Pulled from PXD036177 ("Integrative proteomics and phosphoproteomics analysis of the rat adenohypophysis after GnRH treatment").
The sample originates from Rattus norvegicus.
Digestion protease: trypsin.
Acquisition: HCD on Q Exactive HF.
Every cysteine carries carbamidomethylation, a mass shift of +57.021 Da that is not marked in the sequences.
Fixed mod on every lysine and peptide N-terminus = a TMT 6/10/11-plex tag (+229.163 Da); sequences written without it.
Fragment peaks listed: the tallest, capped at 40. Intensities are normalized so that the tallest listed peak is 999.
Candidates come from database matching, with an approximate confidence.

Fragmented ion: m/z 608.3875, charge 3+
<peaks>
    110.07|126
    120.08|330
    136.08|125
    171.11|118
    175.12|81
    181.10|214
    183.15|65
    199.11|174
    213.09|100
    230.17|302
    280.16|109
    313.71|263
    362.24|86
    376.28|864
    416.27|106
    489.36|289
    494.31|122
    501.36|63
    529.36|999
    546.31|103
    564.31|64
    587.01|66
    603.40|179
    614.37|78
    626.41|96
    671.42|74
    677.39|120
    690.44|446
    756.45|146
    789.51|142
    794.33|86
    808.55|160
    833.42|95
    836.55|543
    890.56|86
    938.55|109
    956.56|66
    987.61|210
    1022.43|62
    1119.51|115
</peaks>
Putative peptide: VSLPPIPTVSNIK (99%)
Modifications: only the fixed ones
Formula: C79[13C]8H149N17[15N]2O22
Calculated mass: 1822.1334 Da
Precursor error: +4.0 ppm
Matched intensity: 67%
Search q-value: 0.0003
Protein match: Ubiquitin-associated protein 1 (Ubap1, Q5XIS7)
Measured neutral mass: 1822.141 Da
Fragment assignments: 376.28 [y1] | 489.36 [y2] | 603.40 [y3] | 690.44 [y4] | 789.51 [y5] | 890.56 [y6] | 987.61 [y7] | 494.31 [y7^2+] | 416.27 [b2] | 529.36 [b3] | 626.41 [b4] | 836.55 [b6] | 501.36 [a3] | 808.55 [a6] | 171.11 [internal PT-28] | 181.10 [internal PT-18] | 199.11 [internal PT] | 230.17 [intact tag]